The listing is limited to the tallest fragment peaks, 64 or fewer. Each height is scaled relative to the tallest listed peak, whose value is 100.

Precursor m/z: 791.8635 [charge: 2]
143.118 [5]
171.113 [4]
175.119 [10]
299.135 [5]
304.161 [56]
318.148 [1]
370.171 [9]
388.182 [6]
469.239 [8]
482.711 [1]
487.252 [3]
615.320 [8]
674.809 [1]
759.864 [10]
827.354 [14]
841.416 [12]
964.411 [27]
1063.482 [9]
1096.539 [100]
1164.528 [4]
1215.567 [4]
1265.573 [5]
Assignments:
y1 +R: 175.119
y2 +Q(deam): 304.161
y7: 827.354
y8 +H: 964.411
y8^2: 482.711
y9 +V: 1063.482
y11 +TT: 1265.573
b2 +GI: 171.113
b3 +M(ox): 318.148
b11: 1164.528
b12-64: 1215.567
a2: 143.118
precursor-64^2: 759.864
ID: GIM(ox)TTVHSYTGDQ(deam)R [almost certain]
Modifications: oxidation on M3 and deamidation on Q13
Mass error: +2.0 ppm
Explained intensity: 50%
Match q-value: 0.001
Residues the ladder does not order: G1-I2, S8-G11

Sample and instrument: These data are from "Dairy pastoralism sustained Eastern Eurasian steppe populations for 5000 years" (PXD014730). Ancient dental calculus from individuals at archaeological sites in the Eastern Eurasian steppe was analysed by shotgun proteomics to detect dietary milk proteins. The aim was to date the onset of ruminant and horse dairying across about 5000 years. Sample conditions: organism: Homo sapiens (ancient); material: dental calculus; extract: demineralized, SP3 protein extraction. The protease here was trypsin. The data come from Q Exactive.